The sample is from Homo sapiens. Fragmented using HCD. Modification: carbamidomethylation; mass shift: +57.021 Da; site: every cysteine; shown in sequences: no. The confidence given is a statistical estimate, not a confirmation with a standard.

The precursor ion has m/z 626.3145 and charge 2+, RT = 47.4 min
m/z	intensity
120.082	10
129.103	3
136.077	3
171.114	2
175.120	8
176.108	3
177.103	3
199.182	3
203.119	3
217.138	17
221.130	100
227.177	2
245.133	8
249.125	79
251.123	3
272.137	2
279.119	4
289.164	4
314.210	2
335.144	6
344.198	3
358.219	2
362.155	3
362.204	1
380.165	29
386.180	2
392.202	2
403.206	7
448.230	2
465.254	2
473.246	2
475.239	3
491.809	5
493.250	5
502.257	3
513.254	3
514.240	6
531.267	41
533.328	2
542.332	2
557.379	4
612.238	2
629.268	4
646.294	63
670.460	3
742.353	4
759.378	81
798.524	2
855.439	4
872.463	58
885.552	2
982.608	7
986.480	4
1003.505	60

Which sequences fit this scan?
1. TFMLLDQNNR (confidence 0.99)

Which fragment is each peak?
175.12: y1
289.16: y2
403.21: y3
531.27: y4
646.29: y5
759.38: y6
872.46: y7
1003.51: y8
502.26: y8^2
249.13: b2
380.17: b3
493.25: b4
272.14: y2-NH3
386.18: y3-NH3
513.25: y4-H2O
514.24: y4-NH3
629.27: y5-NH3
742.35: y6-NH3
855.44: y7-NH3
986.48: y8-NH3
362.16: b3-H2O
475.24: b4-H2O
221.13: a2
465.25: a4
199.18: int. LL-CO
217.14: int. ML-CO
227.18: int. LL
245.13: int. ML
251.12: int. FM-CO
279.12: int. FM
358.22: int. MLL
392.20: int. FML
473.25: int. MLLD
120.08: imm. F

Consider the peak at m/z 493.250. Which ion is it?
Assignment for m/z 493.250: b4, i.e. the first 4 residues (TFML), charge 1+.

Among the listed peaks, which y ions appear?
y1, y2, y3, y4, y5, y6, y7 and y8.

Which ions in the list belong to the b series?
b2, b3 and b4.

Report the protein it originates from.
TNF receptor-associated factor 1 (TRAF1, Q13077), residues 346 to 355.